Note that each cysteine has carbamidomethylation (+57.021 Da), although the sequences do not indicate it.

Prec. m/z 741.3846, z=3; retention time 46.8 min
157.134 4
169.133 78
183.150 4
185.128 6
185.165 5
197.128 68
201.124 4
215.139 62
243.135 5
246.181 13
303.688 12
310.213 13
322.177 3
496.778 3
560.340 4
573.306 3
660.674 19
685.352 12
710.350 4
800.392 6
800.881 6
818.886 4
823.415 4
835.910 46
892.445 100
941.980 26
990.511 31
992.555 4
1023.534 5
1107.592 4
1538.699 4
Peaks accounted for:
246.181 → y2
560.340 → y6
992.555 → y9
496.778 → y9++
1107.592 → y10
685.352 → y12++
800.392 → y14++
835.910 → y15++
892.445 → y16++
941.980 → y17++
990.511 → y18++
660.674 → y18+++
243.135 → b2
322.177 → b3-H2O
215.139 → a2
157.134 → internal IA-CO
169.133 → internal PV-CO
185.128 → internal IA
197.128 → internal PV
310.213 → internal IPV
Ranking:
* EIPVIADDYVDREFGTGVVK | confident
Modifications: none | Mass error: +2.4 ppm | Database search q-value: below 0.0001 | Observed mass: 2221.132 Da

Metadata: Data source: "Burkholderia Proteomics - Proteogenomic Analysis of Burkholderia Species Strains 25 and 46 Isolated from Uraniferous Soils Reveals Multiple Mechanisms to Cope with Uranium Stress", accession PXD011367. In terms of species, the sample is from Burkholderia sp. H5.7(2011). Sample conditions: strain: SRS-46; genome: SAMN08567954; material: cells; treatment: uranyl nitrate; dose: 1000 µM uranium; time: 1 day; medium: 4 M medium with 0.04% yeast extract. Protease: trypsin. Note that the instrument was Q Exactive.